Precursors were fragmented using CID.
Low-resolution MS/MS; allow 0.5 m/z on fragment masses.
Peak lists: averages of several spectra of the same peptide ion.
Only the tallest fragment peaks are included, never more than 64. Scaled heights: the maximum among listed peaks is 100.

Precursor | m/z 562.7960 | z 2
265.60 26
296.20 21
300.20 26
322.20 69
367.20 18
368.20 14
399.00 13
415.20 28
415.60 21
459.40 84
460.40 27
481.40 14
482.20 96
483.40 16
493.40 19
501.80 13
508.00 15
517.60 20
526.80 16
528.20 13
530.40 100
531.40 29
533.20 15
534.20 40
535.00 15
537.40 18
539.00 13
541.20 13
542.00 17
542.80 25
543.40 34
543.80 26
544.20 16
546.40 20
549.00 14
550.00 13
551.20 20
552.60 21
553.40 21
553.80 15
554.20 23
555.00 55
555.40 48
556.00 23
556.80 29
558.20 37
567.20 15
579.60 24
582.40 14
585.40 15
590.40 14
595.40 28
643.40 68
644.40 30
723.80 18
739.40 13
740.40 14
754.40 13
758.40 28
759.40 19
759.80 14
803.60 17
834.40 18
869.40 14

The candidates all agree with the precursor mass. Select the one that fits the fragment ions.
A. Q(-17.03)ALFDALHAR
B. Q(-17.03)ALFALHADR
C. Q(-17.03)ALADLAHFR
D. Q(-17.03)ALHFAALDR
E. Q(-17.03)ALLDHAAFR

It is C, Q(-17.03)ALADLAHFR.

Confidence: near certain
Ions assigned: 296.20 is b3; 322.20 is y2; 367.20 is b4; 459.40 is y3; 460.40 is y3 M+1; 482.20 is b5; 483.40 is b5 M+1; 530.40 is y4; 531.40 is y4 M+1; 595.40 is b6; 643.40 is y5; 644.40 is y5 M+1; 758.40 is y6